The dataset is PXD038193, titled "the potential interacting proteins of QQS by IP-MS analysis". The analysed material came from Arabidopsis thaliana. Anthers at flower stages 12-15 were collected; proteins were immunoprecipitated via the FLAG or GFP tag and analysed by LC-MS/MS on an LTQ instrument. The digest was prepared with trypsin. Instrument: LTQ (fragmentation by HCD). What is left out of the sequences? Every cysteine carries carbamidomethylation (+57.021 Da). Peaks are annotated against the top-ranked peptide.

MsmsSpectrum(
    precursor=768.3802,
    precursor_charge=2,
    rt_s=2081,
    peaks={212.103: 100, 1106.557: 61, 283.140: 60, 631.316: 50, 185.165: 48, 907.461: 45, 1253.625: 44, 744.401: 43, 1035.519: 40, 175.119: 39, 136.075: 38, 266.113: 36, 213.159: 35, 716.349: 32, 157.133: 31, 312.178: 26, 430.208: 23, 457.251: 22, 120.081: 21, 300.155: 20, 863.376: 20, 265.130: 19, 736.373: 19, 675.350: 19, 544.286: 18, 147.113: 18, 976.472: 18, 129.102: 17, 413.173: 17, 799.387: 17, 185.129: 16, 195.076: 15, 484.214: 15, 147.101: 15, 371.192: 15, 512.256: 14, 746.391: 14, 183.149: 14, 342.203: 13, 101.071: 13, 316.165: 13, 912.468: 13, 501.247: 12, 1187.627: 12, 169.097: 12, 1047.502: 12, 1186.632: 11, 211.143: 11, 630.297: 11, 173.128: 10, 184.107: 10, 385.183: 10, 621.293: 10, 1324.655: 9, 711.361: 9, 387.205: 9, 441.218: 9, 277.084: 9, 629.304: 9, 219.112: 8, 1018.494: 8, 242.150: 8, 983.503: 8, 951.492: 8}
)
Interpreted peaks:
101.071: immonium Q
120.081: immonium F
136.075: immonium Y
169.097: int PA
175.119: y(1)
184.107: a(2)
195.076: b(2)-NH3
212.103: b(2)
219.112: int AF
265.130: b(3)-H2O
266.113: b(3)-NH3
283.140: b(3)
316.165: int PAF
387.205: int PAFA
430.208: b(4)
457.251: y(4)
484.214: b(5)-NH3
501.247: b(5)
544.286: y(5)
629.304: b(6)
631.316: y(6)
711.361: y(13)++
744.401: y(7)
907.461: y(8)
1018.494: y(9)-NH3
1035.519: y(9)
1106.557: y(10)
1253.625: y(11)
1324.655: y(12)
Best hit: NPAFAQYISSPNAR - 0.99
Mods: none; Calculated monoisotopic mass: 1534.7528 Da; Error: -4.6 ppm; Intensity explained: 58%; Neutral mass: 1534.746 Da